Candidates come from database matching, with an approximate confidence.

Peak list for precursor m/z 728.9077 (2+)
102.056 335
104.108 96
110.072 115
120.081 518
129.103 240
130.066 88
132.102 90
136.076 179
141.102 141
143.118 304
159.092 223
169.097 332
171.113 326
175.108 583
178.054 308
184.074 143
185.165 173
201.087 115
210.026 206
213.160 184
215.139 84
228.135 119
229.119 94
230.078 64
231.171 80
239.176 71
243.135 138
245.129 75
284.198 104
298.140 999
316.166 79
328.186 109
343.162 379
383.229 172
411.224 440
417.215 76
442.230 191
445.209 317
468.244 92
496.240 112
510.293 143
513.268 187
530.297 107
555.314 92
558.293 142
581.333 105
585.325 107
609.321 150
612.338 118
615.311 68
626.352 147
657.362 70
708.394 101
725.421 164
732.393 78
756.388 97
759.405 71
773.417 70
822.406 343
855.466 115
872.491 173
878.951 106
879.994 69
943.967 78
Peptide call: AVLNDLVFPAEIVG
Reliability: 99%
Other contenders: none close
PTMs: none | Calculated monoisotopic mass: 1455.7973 Da | Precursor error: +2.4 ppm | Matched intensity: 54% | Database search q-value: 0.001 | Neutral mass: 1455.801 Da | Residues whose order the peaks leave open: A1-V2, N4-D5, P9-I12, V13-G14
What each peak is:
298.140	internal PAE
175.108	y2
120.081	imm(F)
411.224	internal PAEI
343.162	internal LND
102.056	imm(E)
171.113	b2
445.209	internal FPAE
143.118	a2
442.230	internal VLND
513.268	b5
872.491	b8
725.421	b7
609.321	b6-NH3
626.352	b6
510.293	internal PAEIV
855.466	b8-NH3
496.240	b5-NH3
328.186	internal DLV
585.325	y6
284.198	b3
708.394	b7-NH3
316.166	internal FPA
732.393	y7

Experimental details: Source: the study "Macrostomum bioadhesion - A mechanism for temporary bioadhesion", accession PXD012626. The sample was prepared from Macrostomum lignano. Sample details: strain: DV1; material: tail tissue; extract: deglycosylated. The peptides come from proteins digested with Lys-N. The peptide ions were fragmented by HCD; the mass spectrometer was Q Exactive.